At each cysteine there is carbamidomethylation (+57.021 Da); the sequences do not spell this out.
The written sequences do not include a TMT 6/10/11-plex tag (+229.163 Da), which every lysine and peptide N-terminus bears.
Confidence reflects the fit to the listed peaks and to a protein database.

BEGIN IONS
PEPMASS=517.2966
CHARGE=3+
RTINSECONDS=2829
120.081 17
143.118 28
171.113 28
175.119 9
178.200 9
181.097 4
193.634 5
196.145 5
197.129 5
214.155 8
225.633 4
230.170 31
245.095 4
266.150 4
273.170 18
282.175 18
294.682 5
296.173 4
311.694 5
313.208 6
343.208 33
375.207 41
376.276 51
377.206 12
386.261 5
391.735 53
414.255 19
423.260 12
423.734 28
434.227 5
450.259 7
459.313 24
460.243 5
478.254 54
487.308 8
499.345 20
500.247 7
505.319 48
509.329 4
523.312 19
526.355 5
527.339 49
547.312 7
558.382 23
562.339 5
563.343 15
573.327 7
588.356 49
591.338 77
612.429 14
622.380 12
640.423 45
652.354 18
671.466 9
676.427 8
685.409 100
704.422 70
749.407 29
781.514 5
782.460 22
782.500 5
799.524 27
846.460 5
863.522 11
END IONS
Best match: M(+15.99)TILPPM(+15.99)EK
Assignment confidence: 0.99
Modifications: oxidation on M1 and oxidation on M7
Molecular formula: C63[13C]8H122N12[15N]2O19S2
Monoisotopic mass: 1548.8661 Da
Precursor mass error: +1.2 ppm
Share of listed intensity explained: 69%
Bonds covered: 8 of 8
Protein: Alanine aminotransferase 1 (Gpt, Q8QZR5)
Protein positions: 468-476
Taxon: Mus musculus
Order not shown by the fragments: none
Marked peaks:
ion	m/z
y1+	376.276
y2+	505.319
y3+	652.354
y4+	749.407
y4++	375.207
y5+	846.460
y5++	423.734
b1+	377.206
b2+	478.254
b3+	591.338
b4+	704.422
y2-H2O+	487.308
y3-CH4SO+	588.356
y4-CH4SO+	685.409
y4-CH4SO++	343.208
y5-CH4SO+	782.460
y5-CH4SO++	391.735
b2-CH4SO+	414.255
b2-H2O+	460.243
b3-CH4SO+	527.339
b3-H2O+	573.327
b4-CH4SO+	640.423
a2+	450.259
a3+	563.343
a4+	676.427
intact tag	230.170

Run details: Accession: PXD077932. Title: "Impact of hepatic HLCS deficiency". The biological source of the sample is Mus musculus. Experimental condition: run type: fraction series; material: liver; genotype: Hlcs floxed; time: 24 h fasted; tmt mix: eGFP-injected control and iCre-injected Hlcs liver knockout; fraction: 5. Enzyme used for proteolysis: trypsin. Fragment spectra were generated by HCD and measured on Orbitrap Fusion Lumos.